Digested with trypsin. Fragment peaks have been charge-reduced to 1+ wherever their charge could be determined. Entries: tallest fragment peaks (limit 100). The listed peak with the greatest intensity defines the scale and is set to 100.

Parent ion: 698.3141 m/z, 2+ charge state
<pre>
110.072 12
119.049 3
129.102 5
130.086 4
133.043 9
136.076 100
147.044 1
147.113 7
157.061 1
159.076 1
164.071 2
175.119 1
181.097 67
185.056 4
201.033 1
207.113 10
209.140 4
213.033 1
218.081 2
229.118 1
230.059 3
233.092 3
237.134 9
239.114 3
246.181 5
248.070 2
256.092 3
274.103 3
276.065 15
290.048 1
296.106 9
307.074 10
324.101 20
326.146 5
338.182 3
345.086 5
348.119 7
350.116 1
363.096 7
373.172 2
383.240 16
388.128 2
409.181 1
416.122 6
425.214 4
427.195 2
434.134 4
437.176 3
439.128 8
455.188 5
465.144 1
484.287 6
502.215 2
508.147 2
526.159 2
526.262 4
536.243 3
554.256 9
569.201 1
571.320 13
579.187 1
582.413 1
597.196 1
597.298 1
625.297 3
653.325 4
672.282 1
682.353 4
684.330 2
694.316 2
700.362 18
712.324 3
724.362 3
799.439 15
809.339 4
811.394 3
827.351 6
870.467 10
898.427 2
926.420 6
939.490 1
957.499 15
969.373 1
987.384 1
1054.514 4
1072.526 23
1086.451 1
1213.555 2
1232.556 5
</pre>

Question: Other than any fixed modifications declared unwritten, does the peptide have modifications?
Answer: Yes, the peptide is modified: carbamidomethylation on C2.

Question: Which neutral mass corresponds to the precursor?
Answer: 1394.614 Da. Working: subtract the proton mass 1.00728 from the m/z, then multiply by 2.

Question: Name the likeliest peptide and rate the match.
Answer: YC(cam)DSAVESTHVK [confident, 99%]

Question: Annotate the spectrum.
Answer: 110.072 H immonium, 129.102 y1-H2O, 130.086 y1-NH3, 133.043 C(cam) immonium, 136.076 Y immonium, 147.113 y1, 159.076 SA internal, 209.140 HV-CO internal, 229.118 VE internal, 237.134 HV internal, 239.114 TH internal, 246.181 y2, 248.070 C(cam)D-CO internal, 256.092 DSA-H2O internal, 274.103 DSA internal, 276.065 C(cam)D internal, 296.106 a2, 324.101 b2, 326.146 STH internal, 338.182 THV internal, 345.086 C(cam)DS-H2O internal, 363.096 C(cam)DS internal, 373.172 DSAV internal, 383.240 y3, 425.214 STHV internal, 434.134 C(cam)DSA internal, 439.128 b3, 455.188 ESTH internal, 484.287 y4, 508.147 b4-H2O, 526.159 b4, 569.201 a5, 571.320 y5, 579.187 b5-H2O, 597.196 b5, 682.353 y6-H2O, 700.362 y6, 870.467 y8, 939.490 y9-H2O, 957.499 y9, 1054.514 y10-H2O, 1072.526 y10, 1232.556 y11

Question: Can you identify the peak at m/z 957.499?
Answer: That peak, m/z 957.499, is y9: the last 9 residues (SAVESTHVK), charge 1+.

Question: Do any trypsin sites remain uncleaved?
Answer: None were missed.